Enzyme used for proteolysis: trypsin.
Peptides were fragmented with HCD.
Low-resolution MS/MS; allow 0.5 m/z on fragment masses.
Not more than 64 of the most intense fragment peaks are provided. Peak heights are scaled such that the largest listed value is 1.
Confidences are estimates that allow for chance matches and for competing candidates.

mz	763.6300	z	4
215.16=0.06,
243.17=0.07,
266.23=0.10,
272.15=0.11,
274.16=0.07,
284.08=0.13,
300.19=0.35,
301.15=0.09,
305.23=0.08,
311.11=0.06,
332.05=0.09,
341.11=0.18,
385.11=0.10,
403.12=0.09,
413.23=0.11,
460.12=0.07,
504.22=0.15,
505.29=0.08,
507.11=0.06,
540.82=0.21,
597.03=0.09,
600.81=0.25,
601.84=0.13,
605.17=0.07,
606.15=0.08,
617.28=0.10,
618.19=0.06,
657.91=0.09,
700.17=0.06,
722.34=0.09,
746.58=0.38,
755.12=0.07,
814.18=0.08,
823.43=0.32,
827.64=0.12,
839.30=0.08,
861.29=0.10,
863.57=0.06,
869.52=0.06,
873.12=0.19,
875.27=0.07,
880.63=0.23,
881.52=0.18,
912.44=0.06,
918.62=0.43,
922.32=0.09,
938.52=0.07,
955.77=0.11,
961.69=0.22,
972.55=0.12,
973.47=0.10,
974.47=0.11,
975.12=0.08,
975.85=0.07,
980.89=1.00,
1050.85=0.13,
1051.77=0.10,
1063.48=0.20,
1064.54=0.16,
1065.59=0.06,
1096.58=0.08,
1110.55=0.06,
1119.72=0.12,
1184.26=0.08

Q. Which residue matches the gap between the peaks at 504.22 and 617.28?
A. The two peaks differ by 113.06; this matches leucine or isoleucine (L/I), residue mass 113.08.

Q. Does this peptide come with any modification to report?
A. Yes. On the peptide: carbamidomethylation on C5.

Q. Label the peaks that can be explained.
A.
* 284.08 = y2 +HK
* 341.11 = y3 +G
* 504.22 = y4 +Y
* 617.28 = y5 +L
* 1063.48 = y9
* 600.81 = y10(2+) +H
* 922.32 = y16(2+)
* 972.55 = y17(2+) +T
* 1050.85 = y19(2+) +GV
* 746.58 = y20(3+) +H
* 880.63 = y23(3+) +C[Carbamidomethyl]LE
* 918.62 = y24(3+) +L
* 300.19 = b3 +LGE
* 413.23 = b4 +L
* 605.17 = b11(2+)
* 863.57 = y15-18(2+)
* 272.15 = a3
* 1064.54 = y9 isotope

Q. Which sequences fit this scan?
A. LGELC[Carbamidomethyl]LEHGVTVVSDEIHSDLMLYGHK
Certainty: almost certain, 99%

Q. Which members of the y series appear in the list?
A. y2, y3, y4, y5, y9, y10, y16, y17, y19, y20, y23 and y24.